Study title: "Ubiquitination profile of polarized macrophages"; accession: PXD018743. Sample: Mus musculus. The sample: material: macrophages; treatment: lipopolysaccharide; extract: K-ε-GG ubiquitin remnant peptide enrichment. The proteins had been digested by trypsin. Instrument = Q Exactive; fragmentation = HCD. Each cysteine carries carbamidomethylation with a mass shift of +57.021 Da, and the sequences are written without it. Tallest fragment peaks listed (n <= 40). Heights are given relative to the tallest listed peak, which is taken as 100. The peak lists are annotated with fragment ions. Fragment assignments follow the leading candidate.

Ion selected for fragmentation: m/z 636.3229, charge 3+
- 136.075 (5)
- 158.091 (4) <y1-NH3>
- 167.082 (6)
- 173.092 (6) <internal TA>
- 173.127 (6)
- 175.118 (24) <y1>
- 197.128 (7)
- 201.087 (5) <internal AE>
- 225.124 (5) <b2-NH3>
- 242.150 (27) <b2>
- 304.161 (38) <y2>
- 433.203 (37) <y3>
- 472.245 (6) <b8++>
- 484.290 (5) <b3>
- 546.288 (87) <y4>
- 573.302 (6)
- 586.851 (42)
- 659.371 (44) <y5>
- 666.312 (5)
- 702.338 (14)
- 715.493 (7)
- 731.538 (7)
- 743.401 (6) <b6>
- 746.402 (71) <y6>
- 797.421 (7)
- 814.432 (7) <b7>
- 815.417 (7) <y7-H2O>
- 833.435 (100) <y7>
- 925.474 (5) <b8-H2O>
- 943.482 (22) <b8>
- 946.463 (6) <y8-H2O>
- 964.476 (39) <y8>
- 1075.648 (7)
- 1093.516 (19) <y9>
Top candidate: LQK[GG]TGTAEMSSILEER
Estimated confidence: confident, 99%
Chemical formula: C78H135N23O30S
Calculated mass: 1905.9466 Da
Precursor error: +0.1 ppm
Intensity explained: 83%
Observed mass: 1905.947 Da
Residues whose order the peaks leave open: L1-Q2, T4-T6